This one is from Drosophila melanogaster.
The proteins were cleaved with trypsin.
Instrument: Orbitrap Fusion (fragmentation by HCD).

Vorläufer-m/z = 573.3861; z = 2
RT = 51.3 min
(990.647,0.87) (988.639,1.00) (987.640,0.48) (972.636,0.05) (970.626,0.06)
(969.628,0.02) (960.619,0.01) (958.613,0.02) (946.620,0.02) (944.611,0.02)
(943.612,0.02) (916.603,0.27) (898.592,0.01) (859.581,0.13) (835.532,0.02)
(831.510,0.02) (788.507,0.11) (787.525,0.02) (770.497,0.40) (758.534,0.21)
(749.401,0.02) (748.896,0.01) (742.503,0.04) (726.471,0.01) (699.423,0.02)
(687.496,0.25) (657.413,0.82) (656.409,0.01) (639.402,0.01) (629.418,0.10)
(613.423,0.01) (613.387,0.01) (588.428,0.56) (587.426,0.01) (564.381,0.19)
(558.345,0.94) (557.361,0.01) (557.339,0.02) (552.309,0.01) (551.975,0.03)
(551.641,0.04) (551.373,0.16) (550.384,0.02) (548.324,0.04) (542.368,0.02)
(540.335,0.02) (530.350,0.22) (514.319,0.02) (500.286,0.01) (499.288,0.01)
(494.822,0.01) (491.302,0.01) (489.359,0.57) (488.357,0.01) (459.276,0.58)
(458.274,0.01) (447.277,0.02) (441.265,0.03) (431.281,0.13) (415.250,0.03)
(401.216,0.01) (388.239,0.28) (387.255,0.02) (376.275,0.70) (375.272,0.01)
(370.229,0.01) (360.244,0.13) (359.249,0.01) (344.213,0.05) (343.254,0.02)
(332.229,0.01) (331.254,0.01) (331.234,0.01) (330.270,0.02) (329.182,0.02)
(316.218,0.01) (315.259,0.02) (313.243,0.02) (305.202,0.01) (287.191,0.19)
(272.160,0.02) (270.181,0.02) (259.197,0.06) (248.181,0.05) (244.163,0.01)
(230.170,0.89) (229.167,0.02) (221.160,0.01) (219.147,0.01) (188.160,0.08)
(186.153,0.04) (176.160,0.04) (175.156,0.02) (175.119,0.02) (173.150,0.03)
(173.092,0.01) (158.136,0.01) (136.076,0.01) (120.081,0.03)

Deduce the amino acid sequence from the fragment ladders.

For the precursor at m/z 573.3861 in charge state 2+, the neutral mass is 1144.758 Da.

y fragments, read from the C-terminus, starting with one water and one proton (19.018):
y1 376.275: +357.257 = K(+229.16)
y2 489.359: +113.084 = L/I
y3 588.428: +99.069 = V
y4 687.496: +99.068 = V
y5 758.534: +71.038 = A
y6 859.581: +101.047 = T
Subtracting the last y ion from MH+: 286.18 = G with the terminal +229.16

b ladder, read from the N-terminal end, beginning with a proton (1.007):
b1 287.191: +286.184 = G with the terminal +229.16
b2 388.239: +101.048 = T
b3 459.276: +71.037 = A
b4 558.345: +99.069 = V
b5 657.413: +99.068 = V
b6 770.497: +113.084 = L/I
Step from the last b ion to MH+ less water: 357.26 = K(+229.16)

The match is the peptide (+229.16)-GTAVVLK(+229.16). Its calculated mass is 1144.759 Da. The masses do not tell L from I, so that choice is not read from the ladders.

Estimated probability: 99%
Peaks accounted for:
int TA: 173.092
whole tag: 230.170
a1: 259.197
int AVV: 270.181
int TAV: 272.160
b1: 287.191
y1-NH3: 359.249
a2: 360.244
b2-H2O: 370.229
y1: 376.275
b2: 388.239
a3: 431.281
b3-H2O: 441.265
b3: 459.276
y2: 489.359
a4: 530.350
b4-H2O: 540.335
b4: 558.345
p-H2O++: 564.381
y3: 588.428
a5: 629.418
b5-H2O: 639.402
b5: 657.413
y4: 687.496
a6: 742.503
y5: 758.534
b6: 770.497
y6: 859.581